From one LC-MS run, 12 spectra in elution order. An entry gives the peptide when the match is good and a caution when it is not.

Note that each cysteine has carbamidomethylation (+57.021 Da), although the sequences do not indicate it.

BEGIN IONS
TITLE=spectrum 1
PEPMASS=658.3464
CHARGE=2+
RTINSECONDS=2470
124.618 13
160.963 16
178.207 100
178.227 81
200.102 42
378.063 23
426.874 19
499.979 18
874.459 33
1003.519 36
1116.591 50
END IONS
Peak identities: {"y6+": 874.46, "y7+ +E": 1003.52, "y8+ +I": 1116.59, "b2+ +AQ": 200.10}
Candidate: AQIEELK[+114.0429]NEK - medium / AQIEELKNEK[+114.0429] - very low
Positional isomers that this scan does not fully resolve.
Organism: Homo sapiens
Neutral mass: 1314.678 Da

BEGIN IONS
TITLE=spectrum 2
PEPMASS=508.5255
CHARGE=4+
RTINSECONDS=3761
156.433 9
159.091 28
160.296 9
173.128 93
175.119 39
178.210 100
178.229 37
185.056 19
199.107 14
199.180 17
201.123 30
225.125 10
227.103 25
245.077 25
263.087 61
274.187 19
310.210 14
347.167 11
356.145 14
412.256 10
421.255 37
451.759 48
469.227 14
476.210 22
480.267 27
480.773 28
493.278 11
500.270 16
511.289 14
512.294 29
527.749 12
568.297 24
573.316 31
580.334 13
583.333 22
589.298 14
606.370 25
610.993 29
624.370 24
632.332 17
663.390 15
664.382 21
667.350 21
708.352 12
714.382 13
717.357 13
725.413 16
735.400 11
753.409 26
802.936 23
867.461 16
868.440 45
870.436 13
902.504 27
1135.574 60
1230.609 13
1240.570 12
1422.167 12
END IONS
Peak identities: {"y1+ +R": 175.12, "y4+ +SK[+114.0429]Y": 667.35, "y8+": 1135.57, "y8++": 568.30, "y9++ +K": 632.33, "y12++ +ELV": 802.94, "y13++ +E": 867.46, "y14+++ +P": 610.99, "b2+ +TV": 201.12, "a2+": 173.13, "internal PEE": 356.15, "internal PEEL": 469.23}
Candidate: TVPEELVKPEELSK[+114.0429]YR - fairly high
Precursor error: +2.2 ppm
Organism: Homo sapiens
Neutral mass: 2030.073 Da

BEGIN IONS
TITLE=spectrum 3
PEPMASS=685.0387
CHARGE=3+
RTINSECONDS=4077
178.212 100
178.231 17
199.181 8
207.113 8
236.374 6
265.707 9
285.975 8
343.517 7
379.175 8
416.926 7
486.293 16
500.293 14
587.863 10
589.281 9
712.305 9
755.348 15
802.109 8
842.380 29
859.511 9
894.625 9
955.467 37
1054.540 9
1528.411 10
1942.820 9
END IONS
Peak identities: {"y7+": 755.35, "y8+ +S": 842.38, "y9+ +L": 955.47, "y10+ +V": 1054.54, "b7++": 500.29}
Candidate: RPLYK[+114.0429]NIVLSGGSTMFR - fairly high
Precursor error: +0.2 ppm
Organism: Homo sapiens
Neutral mass: 2052.094 Da

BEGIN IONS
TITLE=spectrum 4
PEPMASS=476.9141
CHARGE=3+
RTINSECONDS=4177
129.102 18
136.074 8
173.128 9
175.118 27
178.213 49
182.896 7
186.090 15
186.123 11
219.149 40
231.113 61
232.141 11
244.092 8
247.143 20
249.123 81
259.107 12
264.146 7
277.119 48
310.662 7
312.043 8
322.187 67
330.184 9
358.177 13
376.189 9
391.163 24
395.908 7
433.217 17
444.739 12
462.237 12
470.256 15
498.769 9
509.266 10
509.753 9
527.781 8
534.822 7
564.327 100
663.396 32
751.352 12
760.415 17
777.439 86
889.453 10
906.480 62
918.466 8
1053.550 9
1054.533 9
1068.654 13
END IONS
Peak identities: {"y1+ +R": 175.12, "y2+ +F": 322.19, "y3+ +K[+114.0429]": 564.33, "y4+ +V": 663.40, "y5+ +N": 777.44, "y6+ +E": 906.48, "y7+ +F": 1053.55, "b2+ +EF": 277.12, "b3+ +V": 376.19, "y5-NH3+": 760.42, "y6-NH3+": 889.45, "y6-H2O++": 444.74, "b2-H2O+": 259.11, "b3-H2O+": 358.18, "a2+": 249.12, "internal FV-CO": 219.15, "internal EN": 244.09, "internal FV": 247.14, "internal FEN": 391.16}
Candidate: EFVFENVK[+114.0429]FR - high
Precursor error: +0.5 ppm
Organism: Homo sapiens
Neutral mass: 1427.720 Da

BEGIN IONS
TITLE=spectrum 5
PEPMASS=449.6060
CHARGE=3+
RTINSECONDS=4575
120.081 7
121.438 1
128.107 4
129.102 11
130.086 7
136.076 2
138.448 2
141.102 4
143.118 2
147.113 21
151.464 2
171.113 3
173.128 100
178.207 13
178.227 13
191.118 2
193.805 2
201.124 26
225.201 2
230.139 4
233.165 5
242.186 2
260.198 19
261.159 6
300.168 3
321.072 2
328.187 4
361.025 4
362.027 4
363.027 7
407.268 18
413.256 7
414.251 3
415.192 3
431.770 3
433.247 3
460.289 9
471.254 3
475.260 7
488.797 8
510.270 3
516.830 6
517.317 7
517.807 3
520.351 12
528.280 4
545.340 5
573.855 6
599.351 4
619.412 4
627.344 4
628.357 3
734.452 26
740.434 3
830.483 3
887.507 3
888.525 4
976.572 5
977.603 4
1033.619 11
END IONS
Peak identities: {"y1+ +K": 147.11, "y2+ +L": 260.20, "y3+ +F": 407.27, "y4+ +L": 520.35, "y5+ +V": 619.41, "y6+ +D": 734.45, "y7+ +K[+114.0429]": 976.57, "y7++": 488.80, "y8+ +G": 1033.62, "y9++ +L": 573.86, "b2+ +SL": 201.12, "y1-H2O+": 129.10, "y1-NH3+": 130.09, "y2-H2O+": 242.19, "a2+": 173.13, "internal LG-CO": 143.12, "internal LG": 171.11, "internal LF-CO": 233.17, "internal LF": 261.16, "internal GK[+114.0429]": 300.17, "internal DVL": 328.19, "internal GK[+114.0429]D": 415.19, "internal DVLF": 475.26, "internal LGK[+114.0429]D": 528.28, "imm F": 120.08}
Candidate: SLLGK[+114.0429]DVLFLK - high
Precursor error: -0.6 ppm
Neutral mass: 1345.796 Da

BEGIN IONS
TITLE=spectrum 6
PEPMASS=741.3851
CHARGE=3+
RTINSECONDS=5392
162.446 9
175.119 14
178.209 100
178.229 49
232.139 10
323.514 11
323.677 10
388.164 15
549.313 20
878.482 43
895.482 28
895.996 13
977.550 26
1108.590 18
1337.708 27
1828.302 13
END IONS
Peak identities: {"y1+ +R": 175.12, "y2+ +G": 232.14, "y5+ +GFL": 549.31, "y7+ +SK[+114.0429]": 878.48, "y8+ +V": 977.55, "y9+ +M": 1108.59, "y15++": 895.48}
Candidate: FGGGNPELLTQMVSK[+114.0429]GFLGR - fairly high
Precursor error: +0.9 ppm
Organism: Homo sapiens
Neutral mass: 2221.133 Da

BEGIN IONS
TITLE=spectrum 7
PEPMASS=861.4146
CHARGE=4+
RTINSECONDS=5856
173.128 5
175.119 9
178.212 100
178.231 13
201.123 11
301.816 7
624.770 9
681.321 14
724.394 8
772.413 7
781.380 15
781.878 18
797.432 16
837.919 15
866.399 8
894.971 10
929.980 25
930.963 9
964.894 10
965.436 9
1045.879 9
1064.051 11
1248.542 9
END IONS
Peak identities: {"y1+ +R": 175.12, "y6+": 772.41, "y10+": 1248.54, "y10++": 624.77, "y11++ +I": 681.32, "y13++ +SL": 781.38, "y14++ +L": 837.92, "y16++ +AL": 929.98, "y13++ M+1": 781.88}
Candidate: GLADK[+114.0429]QGPEECDAVALLSLINSCDHFVVDR - low
Neutral mass: 3441.629 Da

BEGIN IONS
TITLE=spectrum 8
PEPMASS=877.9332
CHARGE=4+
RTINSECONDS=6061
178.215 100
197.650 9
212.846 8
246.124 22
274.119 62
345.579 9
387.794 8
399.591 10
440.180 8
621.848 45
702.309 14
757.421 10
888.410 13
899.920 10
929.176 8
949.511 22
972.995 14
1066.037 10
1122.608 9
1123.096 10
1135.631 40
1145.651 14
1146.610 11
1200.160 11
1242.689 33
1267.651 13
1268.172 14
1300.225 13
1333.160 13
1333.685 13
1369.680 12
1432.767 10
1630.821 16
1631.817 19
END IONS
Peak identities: {"y7+": 949.51, "y9+ +PV": 1145.65, "y10+ +P": 1242.69, "y10++": 621.85, "y14+": 1630.82, "y22++": 1267.65, "y23++ +M": 1333.16, "b2+ +SW": 274.12, "a2+": 246.12, "y14+ M+1": 1631.82}
Candidate: SWIEEQAMGSFLSVAK[+114.0429]GSDEPPVFLEIHYK - low
Neutral mass: 3507.704 Da

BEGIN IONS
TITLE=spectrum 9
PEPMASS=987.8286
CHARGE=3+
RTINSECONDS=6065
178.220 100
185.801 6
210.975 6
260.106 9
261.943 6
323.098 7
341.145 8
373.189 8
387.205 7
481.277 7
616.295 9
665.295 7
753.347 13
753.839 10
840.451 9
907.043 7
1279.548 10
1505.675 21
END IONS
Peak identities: {"y13+": 1505.68, "y13++": 753.35, "b2+ +VC": 260.11, "b3+ +L": 373.19, "internal PEN": 341.15, "internal CLL": 387.21}
Candidate: VCLLINK[+114.0429]LLGSMPENAQIDDDVFDK - low
Neutral mass: 2960.464 Da

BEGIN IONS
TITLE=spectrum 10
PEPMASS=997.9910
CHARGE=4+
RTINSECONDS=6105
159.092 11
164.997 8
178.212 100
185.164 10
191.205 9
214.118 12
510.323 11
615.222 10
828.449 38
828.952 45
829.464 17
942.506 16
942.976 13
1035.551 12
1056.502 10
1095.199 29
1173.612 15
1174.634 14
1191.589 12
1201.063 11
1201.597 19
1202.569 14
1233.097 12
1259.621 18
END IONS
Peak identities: {"y13++": 828.45, "y15++ +DI": 942.51, "y16++ +W": 1035.55, "b2+ +VN": 214.12, "imm W": 159.09, "y13++ M+1": 828.95}
Candidate: VNLFTDFDKYMTISDEWDIPEK[+114.0429]QPFKDLGNLR - very low / VNLFTDFDKYMTISDEWDIPEKQPFK[+114.0429]DLGNLR - very low
Positional isomers that this scan does not fully resolve.
Neutral mass: 3987.935 Da

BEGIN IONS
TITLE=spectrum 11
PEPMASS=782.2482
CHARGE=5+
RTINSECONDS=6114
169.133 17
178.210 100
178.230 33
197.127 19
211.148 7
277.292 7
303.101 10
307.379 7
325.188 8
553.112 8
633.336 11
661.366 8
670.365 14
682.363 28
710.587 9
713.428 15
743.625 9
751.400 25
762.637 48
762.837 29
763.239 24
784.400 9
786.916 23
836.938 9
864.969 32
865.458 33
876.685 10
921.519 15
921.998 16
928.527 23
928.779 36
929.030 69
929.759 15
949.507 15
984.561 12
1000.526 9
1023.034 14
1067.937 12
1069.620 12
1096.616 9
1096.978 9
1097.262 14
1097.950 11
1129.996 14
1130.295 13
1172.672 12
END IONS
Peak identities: {"y12++": 751.40, "y13++ +A": 786.92, "y15++ +GV": 864.97, "y16++ +L": 921.52, "y29+++": 1096.62, "b2+ +VP": 197.13, "y11-NH3++": 661.37, "a2+": 169.13}
Candidate: VPPVQVSPLIKLGRYSALFLGVAYGATRYNYLKPR - low
Neutral mass: 3906.205 Da

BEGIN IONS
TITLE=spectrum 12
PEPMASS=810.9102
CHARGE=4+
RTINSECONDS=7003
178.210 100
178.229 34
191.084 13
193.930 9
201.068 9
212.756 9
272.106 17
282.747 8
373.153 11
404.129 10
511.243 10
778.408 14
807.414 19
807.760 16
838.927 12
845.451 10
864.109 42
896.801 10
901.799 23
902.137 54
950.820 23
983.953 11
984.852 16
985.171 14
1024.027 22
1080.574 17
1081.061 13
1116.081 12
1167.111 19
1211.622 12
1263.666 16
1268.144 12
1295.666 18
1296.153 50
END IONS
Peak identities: {"y13++": 838.93, "y16++ +QEL": 1024.03, "y17++ +I": 1080.57, "y18++ +A": 1116.08, "y22++": 1295.67, "y22+++": 864.11, "y23+++ +I": 901.80, "y24+++ +F": 950.82, "y22-CH4SO++": 1263.67, "b2-H2O+": 201.07, "b3-H2O+": 272.11, "b4-H2O+": 373.15, "a2+": 191.08, "y23+++ M+1": 902.14}
Candidate: MSATFIGNSTAIQELFKRISEQFTAM[+15.9949]FR - fairly high
Precursor error: +0.3 ppm
Neutral mass: 3239.612 Da

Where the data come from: The sample was taken from Homo sapiens. Cleavage enzyme: trypsin. Spectra from Orbitrap Fusion Lumos, fragmentation method HCD.